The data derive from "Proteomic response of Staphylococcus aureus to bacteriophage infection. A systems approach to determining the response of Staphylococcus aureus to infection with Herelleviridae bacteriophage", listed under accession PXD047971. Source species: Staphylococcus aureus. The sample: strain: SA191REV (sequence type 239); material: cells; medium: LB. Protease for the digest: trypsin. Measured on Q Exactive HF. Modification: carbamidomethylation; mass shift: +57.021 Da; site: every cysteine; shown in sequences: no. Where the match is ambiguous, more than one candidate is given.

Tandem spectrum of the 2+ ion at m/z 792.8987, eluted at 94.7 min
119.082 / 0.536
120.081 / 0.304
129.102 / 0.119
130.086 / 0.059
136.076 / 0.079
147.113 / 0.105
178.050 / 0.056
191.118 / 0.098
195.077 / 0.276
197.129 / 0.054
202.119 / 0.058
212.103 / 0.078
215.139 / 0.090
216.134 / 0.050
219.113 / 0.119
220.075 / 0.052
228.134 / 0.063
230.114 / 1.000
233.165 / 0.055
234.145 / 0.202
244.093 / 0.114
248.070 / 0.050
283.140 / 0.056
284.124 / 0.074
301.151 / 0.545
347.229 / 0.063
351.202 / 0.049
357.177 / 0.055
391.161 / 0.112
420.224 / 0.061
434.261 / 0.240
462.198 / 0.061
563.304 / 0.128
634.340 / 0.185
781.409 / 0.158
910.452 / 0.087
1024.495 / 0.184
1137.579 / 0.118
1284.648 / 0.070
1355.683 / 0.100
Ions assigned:
147.11	y1 +K
234.15	y2 +S
347.23	y3 +L
434.26	y4 +S
563.30	y5 +E
634.34	y6 +A
781.41	y7 +F
910.45	y8 +E
1024.50	y9 +N
1137.58	y10 +L
1284.65	y11 +F
1355.68	y12 +A
230.11	b2 +TQ
301.15	b3 +A
129.10	y1-H2O
130.09	y1-NH3
216.13	y2-H2O
212.10	b2-H2O
283.14	b3-H2O
284.12	b3-NH3
202.12	a2
191.12	internal-AF-CO
219.11	internal-AF
228.13	internal-LN
244.09	internal-NE
357.18	internal-LNE
391.16	internal-NEF
462.20	internal-NEFA
120.08	immonium F
Peptide call: TQAFLNEFAESLSK
Conf.: 0.99
PTMs: none | Calculated mass: 1583.7831 Da | Share of listed intensity explained: 77% | Backbone bonds with an ion: 12 of 13